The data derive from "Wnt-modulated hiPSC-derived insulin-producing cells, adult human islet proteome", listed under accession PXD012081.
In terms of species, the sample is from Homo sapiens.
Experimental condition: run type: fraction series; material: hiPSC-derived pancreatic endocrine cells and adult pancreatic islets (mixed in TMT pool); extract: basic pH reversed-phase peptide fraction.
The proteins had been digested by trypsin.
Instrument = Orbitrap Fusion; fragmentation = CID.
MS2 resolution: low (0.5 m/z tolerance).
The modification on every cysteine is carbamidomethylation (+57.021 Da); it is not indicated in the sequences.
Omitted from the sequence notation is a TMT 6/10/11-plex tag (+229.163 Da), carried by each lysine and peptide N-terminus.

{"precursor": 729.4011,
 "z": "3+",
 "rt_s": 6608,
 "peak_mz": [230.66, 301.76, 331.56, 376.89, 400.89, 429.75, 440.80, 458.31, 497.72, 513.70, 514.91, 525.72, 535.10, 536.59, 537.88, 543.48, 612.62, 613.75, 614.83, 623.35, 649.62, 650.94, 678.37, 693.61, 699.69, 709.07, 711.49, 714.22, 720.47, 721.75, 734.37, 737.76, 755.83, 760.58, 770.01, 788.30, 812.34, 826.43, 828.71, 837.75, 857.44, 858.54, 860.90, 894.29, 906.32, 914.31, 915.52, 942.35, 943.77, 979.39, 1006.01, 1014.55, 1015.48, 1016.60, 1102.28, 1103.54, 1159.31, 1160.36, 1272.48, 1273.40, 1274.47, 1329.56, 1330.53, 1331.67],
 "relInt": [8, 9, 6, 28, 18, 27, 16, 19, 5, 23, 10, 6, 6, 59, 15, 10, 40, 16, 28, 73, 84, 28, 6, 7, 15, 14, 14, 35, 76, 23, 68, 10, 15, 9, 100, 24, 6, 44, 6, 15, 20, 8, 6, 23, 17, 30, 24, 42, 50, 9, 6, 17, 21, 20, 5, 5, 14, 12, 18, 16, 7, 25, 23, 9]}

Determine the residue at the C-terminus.
K (lysine).

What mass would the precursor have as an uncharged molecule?
The neutral mass is 2185.181 Da, from (m/z − 1.00728) × 3.

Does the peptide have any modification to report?
None to report.

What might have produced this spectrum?
AVLVTGGDCGLGHALCK
Probability correct: 99%

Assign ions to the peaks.
525.72 is y13^3 | 536.59 is y2 | 612.62 is b4 | 613.75 is b4 13C | 649.62 is y3 | 709.07 is y11^2 | 720.47 is y4 | 734.37 is b13^2 | 737.76 is y12^2 | 760.58 is b14-H2O^2 | 788.30 is y13^2 | 826.43 is b15^2 | 837.75 is y14^2 | 857.44 is y5 | 858.54 is y5 13C | 894.29 is y15^2 | 906.32 is b16^2 | 914.31 is y6 | 942.35 is b8 | 943.77 is y16^2 | 1329.56 is b12 | 1330.53 is b12 13C

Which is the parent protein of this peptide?
17-beta-hydroxysteroid dehydrogenase type 2 (HSD17B2, P37059), residues 84 to 100.

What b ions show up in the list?
b4, b8, b12, b13, b15 and b16.